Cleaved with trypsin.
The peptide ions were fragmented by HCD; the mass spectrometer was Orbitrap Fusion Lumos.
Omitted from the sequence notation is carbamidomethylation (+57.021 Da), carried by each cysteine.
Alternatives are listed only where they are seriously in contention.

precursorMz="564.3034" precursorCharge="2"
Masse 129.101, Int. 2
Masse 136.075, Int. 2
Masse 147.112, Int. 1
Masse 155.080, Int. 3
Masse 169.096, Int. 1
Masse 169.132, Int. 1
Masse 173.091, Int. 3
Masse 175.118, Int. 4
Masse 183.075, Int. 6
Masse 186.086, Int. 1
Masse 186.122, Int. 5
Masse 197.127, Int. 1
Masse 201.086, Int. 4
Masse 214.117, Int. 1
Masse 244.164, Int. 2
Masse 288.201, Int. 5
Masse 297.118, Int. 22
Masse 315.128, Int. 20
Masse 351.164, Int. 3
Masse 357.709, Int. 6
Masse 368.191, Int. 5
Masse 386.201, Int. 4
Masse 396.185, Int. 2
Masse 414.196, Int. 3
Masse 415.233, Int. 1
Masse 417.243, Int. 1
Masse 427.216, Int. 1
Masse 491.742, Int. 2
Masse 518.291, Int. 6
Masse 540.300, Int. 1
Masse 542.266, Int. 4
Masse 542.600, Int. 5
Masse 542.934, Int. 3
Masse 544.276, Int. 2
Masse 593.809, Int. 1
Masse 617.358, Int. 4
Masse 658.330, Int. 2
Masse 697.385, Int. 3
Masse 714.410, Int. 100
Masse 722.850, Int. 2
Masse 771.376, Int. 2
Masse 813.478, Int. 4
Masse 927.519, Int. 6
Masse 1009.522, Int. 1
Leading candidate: EANVPVTELR - confident, 99%
Elemental formula: C48H82N14O17; Bonds covered: 8 of 9; Measured neutral mass: 1126.592 Da; Order taken from the database: E1-A2
Assigned peaks: 714.410 -> y6, 297.118 -> b3-H2O, 315.128 -> b3, 183.075 -> b2-H2O, 927.519 -> y8, 357.709 -> y6++, 518.291 -> y4, 288.201 -> y2, 186.122 -> NV-CO internal, 813.478 -> y7, 617.358 -> y5, 386.201 -> a4, 175.118 -> y1, 201.086 -> b2, 697.385 -> y6-NH3, 414.196 -> b4, 173.091 -> a2, 396.185 -> b4-H2O, 169.132 -> VP-CO internal, 186.086 -> AN internal, 417.243 -> y3, 540.300 -> PVTEL internal, 214.117 -> NV internal, 427.216 -> PVTE internal, 197.127 -> VP internal